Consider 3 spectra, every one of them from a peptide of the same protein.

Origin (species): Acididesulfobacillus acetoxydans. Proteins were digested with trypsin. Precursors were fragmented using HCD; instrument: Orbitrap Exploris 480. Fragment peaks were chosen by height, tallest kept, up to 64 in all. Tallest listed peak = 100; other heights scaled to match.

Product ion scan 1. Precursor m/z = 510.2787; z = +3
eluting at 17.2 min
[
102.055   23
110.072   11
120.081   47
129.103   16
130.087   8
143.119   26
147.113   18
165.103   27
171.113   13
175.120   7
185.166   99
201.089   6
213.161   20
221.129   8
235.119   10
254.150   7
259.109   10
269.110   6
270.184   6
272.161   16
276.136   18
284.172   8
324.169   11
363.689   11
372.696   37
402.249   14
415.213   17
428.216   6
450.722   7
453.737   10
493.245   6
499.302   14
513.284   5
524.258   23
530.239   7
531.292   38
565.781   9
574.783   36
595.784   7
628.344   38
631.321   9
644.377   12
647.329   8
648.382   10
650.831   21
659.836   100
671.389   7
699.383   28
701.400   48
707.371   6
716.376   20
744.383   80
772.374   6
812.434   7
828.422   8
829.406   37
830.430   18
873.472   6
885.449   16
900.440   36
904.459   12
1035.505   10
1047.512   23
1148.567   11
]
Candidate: IRSAAEAEGLENLR, probability 99%
Identified fragments: 102.055 = imm. E; 175.120 = y1; 402.249 = y3; 499.302 = b5; 513.284 = y4-H2O; 531.292 = y4; 628.344 = b6; 644.377 = y5; 671.389 = a7; 699.383 = b7; 701.400 = y6; 812.434 = y7-H2O; 828.422 = b8; 885.449 = b9
Probably mixed in: VIGLTFAGNKDMHK (3+), giving 147.113 = y1; 213.161 = b2; 270.184 = b3; 284.172 = y2; 415.213 = y3; 530.239 = y4; 829.406 = y7; 900.440 = y8; 1047.512 = y9

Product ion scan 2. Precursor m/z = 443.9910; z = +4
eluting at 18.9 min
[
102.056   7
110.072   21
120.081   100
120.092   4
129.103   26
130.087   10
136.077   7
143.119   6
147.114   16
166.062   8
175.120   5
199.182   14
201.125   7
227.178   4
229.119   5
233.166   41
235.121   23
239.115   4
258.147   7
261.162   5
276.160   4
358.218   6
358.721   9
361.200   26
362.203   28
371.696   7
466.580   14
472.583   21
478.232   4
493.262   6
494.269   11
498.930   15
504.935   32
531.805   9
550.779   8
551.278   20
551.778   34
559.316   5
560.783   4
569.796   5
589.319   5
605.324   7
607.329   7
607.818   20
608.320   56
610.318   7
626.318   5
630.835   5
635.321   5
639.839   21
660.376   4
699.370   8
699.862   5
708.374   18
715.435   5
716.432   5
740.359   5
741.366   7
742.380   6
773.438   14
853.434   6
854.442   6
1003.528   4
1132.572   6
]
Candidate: FLPHTDLARYPSVEK, probability 99%
Identified fragments: 102.056 = imm. E; 110.072 = imm. H; 120.081 = imm. F; 129.103 = y1-H2O; 130.087 = y1-NH3; 136.077 = imm. Y; 147.114 = y1; 201.125 = int. DL-CO; 229.119 = int. DL; 233.166 = a2; 235.121 = int. PH; 239.115 = int. HT; 258.147 = y2-H2O; 261.162 = b2; 276.160 = y2; 358.218 = b3; 472.583 = y12+++; 504.935 = y13+++; 531.805 = y9++; 559.316 = y5; 589.319 = y10++; 607.818 = b10++; 630.835 = y11-H2O++; 635.321 = int. PHTDLA; 639.839 = y11++; 699.370 = y12-H2O++; 699.862 = b12++; 708.374 = y12++

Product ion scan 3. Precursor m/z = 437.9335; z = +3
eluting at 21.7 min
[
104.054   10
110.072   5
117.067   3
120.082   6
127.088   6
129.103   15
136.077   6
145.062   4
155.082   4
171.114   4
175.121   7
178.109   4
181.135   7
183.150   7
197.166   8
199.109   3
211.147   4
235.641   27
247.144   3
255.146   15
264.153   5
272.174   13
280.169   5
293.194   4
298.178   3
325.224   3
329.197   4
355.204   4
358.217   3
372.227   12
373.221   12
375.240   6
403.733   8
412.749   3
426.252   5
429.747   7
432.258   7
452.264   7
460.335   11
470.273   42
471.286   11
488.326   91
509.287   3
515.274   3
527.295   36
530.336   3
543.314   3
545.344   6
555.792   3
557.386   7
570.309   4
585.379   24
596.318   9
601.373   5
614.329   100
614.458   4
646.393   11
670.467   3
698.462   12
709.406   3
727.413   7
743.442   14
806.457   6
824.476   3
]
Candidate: KVFLPLSGPTPR, probability 99%
Identified fragments: 117.067 = int. SG-CO; 120.082 = imm. F; 127.088 = int. GP-CO; 145.062 = int. SG; 155.082 = int. GP; 171.114 = int. PT-CO; 175.121 = y1; 178.109 = y3-H2O++; 199.109 = int. PT; 211.147 = b2-NH3; 235.641 = y4++; 247.144 = int. VF; 255.146 = y2-NH3; 264.153 = y5++; 272.174 = y2; 280.169 = int. PLS-H2O; 293.194 = b5++; 298.178 = int. PLS; 358.217 = b3-NH3; 373.221 = y3; 375.240 = b3; 403.733 = y8-H2O++; 432.258 = p-NH3+++; 452.264 = y4-H2O; 470.273 = y4; 488.326 = b4; 509.287 = y5-H2O; 527.295 = y5; 557.386 = a5; 585.379 = b5; 596.318 = y6-H2O; 614.329 = y6; 670.467 = a6; 698.462 = b6; 709.406 = y7-H2O; 727.413 = y7; 806.457 = y8-H2O; 824.476 = y8

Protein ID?
Ferredoxin (DEACI_1551, A0A8S0W3F2).

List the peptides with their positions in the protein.
KVFLPLSGPTPR (28-39), IRSAAEAEGLENLR (152-165), FLPHTDLARYPSVEK (509-523).

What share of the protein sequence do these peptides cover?
Of the 533 residues in the protein, the peptides cover 41, or 8%.